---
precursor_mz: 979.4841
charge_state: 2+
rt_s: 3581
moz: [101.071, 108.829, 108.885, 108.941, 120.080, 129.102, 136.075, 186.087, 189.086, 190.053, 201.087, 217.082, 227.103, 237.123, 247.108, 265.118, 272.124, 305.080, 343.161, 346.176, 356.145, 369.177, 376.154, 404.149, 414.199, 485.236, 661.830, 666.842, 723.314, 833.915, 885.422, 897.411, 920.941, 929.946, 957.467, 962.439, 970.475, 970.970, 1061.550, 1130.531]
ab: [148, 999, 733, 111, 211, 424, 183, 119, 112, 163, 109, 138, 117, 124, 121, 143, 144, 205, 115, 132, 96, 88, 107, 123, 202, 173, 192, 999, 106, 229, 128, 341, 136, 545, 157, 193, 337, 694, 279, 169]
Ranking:
1. YTVFDRDNNRVGFANAV | very likely
PTMs: none; Precursor mass error: +4.8 ppm
Identified fragments: 120.080 F immonium | 136.075 Y immonium | 237.123 a2 | 247.108 b2-18 | 265.118 b2 | 346.176 b3-18 | 666.842 y12(2+) | 885.422 b15(2+) | 897.411 b7 | 920.941 b16(2+) | 970.475 precursor-18(2+) | 970.970 precursor-17(2+) | 1061.550 y10

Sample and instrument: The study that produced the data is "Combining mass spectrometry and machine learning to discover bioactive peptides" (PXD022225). The sample material stems from Mus musculus. Recorded for this sample: material: brain; strain: C57BL/KS; genotype: Lepr db/+; health: lean control; time: age 15 weeks. The experiment did not involve protease digestion of the sample. Fragmented using HCD.